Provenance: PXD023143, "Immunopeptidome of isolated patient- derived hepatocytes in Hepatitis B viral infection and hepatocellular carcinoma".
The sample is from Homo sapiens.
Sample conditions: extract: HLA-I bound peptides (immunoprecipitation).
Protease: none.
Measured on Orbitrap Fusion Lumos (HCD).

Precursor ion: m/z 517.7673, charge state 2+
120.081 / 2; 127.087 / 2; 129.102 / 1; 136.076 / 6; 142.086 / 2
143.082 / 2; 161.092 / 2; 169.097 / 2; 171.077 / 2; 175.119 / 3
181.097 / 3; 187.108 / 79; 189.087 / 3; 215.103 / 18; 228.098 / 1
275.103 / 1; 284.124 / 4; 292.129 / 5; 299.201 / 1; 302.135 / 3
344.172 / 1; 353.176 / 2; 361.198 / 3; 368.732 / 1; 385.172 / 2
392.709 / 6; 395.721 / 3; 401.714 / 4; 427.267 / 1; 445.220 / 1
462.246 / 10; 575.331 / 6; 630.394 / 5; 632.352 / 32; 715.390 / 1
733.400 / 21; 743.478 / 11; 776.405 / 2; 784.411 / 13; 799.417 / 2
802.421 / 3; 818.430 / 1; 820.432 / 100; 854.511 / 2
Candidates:
* DVSTGLTWR, 99%
PTMs: none; Molecular formula: C45H71N13O15; Explained intensity: 79%; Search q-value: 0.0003; Species: Homo sapiens; Observed mass: 1033.520 Da; Stretches of unproven order: D1-V2
Fragment assignments:
- internal ST-CO, 161.092
- internal ST-H2O, 171.077
- y1, 175.119
- a2, 187.108
- internal ST, 189.087
- b2, 215.103
- b3-H2O, 284.124
- b3, 302.135
- y2-NH3, 344.172
- y2, 361.198
- b4-H2O, 385.172
- y7-H2O(2+), 401.714
- y3-NH3, 445.220
- y3, 462.246
- y4, 575.331
- y5, 632.352
- y6-H2O, 715.390
- y6, 733.400
- y7-H2O, 802.421
- y7, 820.432